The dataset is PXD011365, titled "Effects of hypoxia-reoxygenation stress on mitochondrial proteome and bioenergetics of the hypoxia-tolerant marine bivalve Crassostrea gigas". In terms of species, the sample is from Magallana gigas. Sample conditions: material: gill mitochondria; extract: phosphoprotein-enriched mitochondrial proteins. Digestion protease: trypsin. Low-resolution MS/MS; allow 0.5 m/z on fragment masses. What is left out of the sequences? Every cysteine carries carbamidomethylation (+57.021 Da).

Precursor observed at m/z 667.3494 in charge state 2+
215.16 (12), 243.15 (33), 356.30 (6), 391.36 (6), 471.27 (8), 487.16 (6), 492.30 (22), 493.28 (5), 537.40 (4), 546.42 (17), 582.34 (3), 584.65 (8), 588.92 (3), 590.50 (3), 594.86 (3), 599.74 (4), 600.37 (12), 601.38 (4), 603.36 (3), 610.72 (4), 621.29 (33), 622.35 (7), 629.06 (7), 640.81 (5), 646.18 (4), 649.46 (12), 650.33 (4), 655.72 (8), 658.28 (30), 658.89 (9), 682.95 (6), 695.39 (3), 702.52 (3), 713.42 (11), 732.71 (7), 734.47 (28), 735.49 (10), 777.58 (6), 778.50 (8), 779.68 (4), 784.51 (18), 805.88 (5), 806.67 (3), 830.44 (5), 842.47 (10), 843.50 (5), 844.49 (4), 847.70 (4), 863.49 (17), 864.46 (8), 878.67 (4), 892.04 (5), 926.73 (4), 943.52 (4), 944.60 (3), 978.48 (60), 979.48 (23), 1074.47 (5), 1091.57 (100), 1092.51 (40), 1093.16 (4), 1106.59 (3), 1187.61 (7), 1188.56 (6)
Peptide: LEIDEIETMLK (prob. 99%)
Elemental formula: C58H100N12O21S | Share of listed intensity explained: 75% | Bond coverage: 9 of 10 | Order not shown by the fragments: L1-E2
Marked peaks: 215.16 a2, 243.15 b2, 356.30 b3, 391.36 y3, 471.27 b4, 492.30 y4, 493.28 y4 13C, 546.42 y9^2, 582.34 b5-18, 600.37 b5, 601.38 b5 13C, 603.36 y5-18, 621.29 y5, 622.35 y5 13C, 658.28 precursor-18^2, 695.39 b6-18, 713.42 b6, 734.47 y6, 735.49 y6 13C, 842.47 b7, 843.50 b7 13C, 863.49 y7, 864.46 y7 13C, 943.52 b8, 944.60 b8 13C, 978.48 y8, 979.48 y8 13C, 1074.47 b9, 1091.57 y9, 1092.51 y9 13C, 1187.61 b10, 1188.56 b10 13C